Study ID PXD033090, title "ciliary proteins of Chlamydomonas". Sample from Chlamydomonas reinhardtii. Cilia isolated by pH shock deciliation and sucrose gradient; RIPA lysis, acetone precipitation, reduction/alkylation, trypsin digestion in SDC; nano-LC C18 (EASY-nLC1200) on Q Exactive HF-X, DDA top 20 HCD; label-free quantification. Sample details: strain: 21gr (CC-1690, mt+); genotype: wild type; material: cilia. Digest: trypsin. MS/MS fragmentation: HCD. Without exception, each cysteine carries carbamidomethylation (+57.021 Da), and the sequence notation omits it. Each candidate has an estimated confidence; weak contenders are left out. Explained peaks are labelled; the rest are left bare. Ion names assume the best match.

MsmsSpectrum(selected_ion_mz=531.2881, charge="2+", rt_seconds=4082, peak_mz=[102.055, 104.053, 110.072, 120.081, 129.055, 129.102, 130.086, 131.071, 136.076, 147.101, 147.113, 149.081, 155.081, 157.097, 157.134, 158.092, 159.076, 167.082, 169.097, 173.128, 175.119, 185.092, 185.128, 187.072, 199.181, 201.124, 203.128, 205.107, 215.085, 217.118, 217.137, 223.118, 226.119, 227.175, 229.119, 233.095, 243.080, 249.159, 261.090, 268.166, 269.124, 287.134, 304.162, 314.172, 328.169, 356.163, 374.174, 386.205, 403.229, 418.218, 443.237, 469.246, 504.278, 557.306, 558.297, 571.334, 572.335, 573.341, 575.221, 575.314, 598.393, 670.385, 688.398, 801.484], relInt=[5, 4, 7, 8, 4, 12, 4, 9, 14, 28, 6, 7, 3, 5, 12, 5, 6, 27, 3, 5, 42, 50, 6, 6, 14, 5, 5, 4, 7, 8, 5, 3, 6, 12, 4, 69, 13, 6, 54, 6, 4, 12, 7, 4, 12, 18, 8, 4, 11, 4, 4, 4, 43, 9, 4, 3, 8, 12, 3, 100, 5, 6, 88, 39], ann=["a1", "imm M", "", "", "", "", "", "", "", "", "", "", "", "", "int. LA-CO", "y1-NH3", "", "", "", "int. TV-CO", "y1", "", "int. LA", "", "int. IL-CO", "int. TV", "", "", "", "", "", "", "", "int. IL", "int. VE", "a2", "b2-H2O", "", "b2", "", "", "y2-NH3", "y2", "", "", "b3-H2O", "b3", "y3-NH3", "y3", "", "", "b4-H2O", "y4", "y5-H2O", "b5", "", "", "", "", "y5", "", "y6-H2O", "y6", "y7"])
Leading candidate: EMILATVER
Conf.: confident
Alternatives: n/a
Modifications: none
Chemical formula: C45H80N12O15S
Calculated mass: 1060.5587 Da
Precursor mass error: +2.8 ppm
Intensity explained: 66%
Bonds covered: 7 of 8
From protein: Nephrocystin 3-like N-terminal domain-containing protein (CHLRE_01g039500v5, A0A2K3E799)
Protein positions: 254-262
Precursor neutral mass: 1060.562 Da